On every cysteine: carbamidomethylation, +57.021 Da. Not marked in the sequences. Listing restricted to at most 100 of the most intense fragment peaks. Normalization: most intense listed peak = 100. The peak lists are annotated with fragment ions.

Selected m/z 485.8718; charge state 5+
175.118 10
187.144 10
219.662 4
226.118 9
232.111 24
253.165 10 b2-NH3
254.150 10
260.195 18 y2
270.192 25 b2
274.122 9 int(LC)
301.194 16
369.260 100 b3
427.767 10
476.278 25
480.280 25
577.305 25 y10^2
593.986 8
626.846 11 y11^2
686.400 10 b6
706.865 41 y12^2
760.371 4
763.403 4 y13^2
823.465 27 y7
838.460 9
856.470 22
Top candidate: LRVPYGTLLCVSDKPLHSEIK [99%]
PTMs: only the fixed ones
Theoretical neutral mass: 2424.3199 Da
Precursor mass error: +1.1 ppm
Matched intensity: 60%
Backbone bonds with an ion: 9 of 20
Organism: Pseudomonas putida

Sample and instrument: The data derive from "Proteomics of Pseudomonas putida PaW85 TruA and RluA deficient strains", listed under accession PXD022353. The biological source of the sample is Pseudomonas putida KT2440. Sample conditions: strain: PaW85 (KT2440 isogenic); material: whole cells; genotype: truA deletion; medium: M9 glucose + casamino acids; time: mid-log phase. Digestion protease: trypsin. Acquired on LTQ Orbitrap XL.